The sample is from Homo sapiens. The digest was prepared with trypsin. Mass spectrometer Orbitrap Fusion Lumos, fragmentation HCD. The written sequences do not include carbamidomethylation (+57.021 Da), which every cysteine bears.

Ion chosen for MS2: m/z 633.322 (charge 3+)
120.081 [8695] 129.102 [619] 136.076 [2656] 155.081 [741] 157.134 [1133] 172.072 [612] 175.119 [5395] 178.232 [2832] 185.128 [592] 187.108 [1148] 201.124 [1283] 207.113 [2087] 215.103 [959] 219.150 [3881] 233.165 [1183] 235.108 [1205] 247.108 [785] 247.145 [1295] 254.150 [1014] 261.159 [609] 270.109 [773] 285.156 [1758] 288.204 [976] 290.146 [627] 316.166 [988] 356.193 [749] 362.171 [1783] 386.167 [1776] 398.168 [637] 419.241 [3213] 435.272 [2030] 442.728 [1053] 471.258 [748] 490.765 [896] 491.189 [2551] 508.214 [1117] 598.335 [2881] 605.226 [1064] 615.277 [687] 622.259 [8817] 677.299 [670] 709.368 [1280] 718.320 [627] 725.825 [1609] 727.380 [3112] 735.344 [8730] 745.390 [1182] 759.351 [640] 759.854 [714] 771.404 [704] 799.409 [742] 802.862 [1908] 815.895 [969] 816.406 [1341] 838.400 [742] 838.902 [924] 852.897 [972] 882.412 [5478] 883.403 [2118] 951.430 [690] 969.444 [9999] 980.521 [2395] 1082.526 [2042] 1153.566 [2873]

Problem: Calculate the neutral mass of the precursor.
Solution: It comes to 1896.944 Da, via (m/z − 1.00728) × 3.

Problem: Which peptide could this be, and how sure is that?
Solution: FVDVNGIAISFLNW(+31.99)DR
Est. probability: 90%
Competing matches: none found

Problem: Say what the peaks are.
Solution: 120.081 -> Imm-F, 157.134 -> int. IA-CO, 172.072 -> int. NG, 175.119 -> y1, 185.128 -> int. IA, 187.108 -> int. VD-CO, 201.124 -> int. IS, 207.113 -> int. SF-CO, 215.103 -> int. VD, 219.150 -> a2, 233.165 -> int. FL-CO, 235.108 -> int. SF, 247.145 -> b2, 261.159 -> int. FL, 285.156 -> int. NGI, 290.146 -> y2, 356.193 -> int. NGIA, 362.171 -> b3, 386.167 -> int. DVNG, 491.189 -> y3-NH3, 508.214 -> y3, 615.277 -> b6-NH3, 622.259 -> y4, 718.320 -> y5-NH3, 727.380 -> b7-H2O, 735.344 -> y5, 745.390 -> b7, 882.412 -> y6, 951.430 -> y7-H2O, 969.444 -> y7, 1082.526 -> y8, 1153.566 -> y9

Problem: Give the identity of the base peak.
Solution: The ion at m/z 969.444 is y7, corresponding to the last 7 residues (SFLNWDR), charge 1+.

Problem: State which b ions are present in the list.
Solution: b2, b3 and b7.

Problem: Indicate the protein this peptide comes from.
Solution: C-type lectin domain family 3 member A (CLEC3A, O75596), residues 141 to 156.